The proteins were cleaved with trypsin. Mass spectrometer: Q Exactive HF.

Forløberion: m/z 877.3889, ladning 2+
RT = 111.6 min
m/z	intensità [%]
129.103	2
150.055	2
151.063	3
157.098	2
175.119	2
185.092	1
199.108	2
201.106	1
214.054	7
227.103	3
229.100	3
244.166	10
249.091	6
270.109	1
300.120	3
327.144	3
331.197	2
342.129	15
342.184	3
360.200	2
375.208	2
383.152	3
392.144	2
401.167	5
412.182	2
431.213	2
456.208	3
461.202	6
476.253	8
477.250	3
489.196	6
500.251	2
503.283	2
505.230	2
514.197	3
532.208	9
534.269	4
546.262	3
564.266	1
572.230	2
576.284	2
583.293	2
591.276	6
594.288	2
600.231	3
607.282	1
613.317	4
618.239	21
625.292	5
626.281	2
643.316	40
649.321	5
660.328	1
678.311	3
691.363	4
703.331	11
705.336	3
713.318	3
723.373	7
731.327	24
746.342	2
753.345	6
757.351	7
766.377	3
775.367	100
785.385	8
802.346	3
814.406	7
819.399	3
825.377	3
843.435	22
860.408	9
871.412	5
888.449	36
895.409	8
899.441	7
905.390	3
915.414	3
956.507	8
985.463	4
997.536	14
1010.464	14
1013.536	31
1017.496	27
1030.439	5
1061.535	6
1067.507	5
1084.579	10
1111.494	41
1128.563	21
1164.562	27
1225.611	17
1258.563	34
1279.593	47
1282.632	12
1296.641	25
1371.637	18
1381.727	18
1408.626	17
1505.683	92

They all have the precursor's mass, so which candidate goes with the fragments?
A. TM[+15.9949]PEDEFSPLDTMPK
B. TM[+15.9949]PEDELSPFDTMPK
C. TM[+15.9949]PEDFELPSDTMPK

Chosen: C (TM[+15.9949]PEDFELPSDTMPK). b and y ions that find a matching peak: 11 for A, 10 for B and 14 for C.

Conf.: firm
Fragment annotation:
y_2 244.166
y_3 375.208
y_4 476.253
y_5 591.276
y_6 678.311
y_7 775.367
y_8 888.449
y_9 1017.496
y_10 1164.562
y_11 1279.593
y_12 1408.626
y_13 1505.683
y_13^2+ 753.345
b_2 249.091
y_1-H2O 129.103
y_7-H2O 757.351
y_8-NH3 871.412
y_9-H2O^2+ 500.251
b_2-CH4SO 185.092
b_8-CH4SO 915.414
int(PSD) 300.120
int(PED) 342.129
int(EDF) 392.144
int(PSDT) 401.167
int(PEDF) 489.196
int(DFEL) 505.230
int(PSDTM) 532.208
int(PEDFE) 618.239
int(PEDFEL) 731.327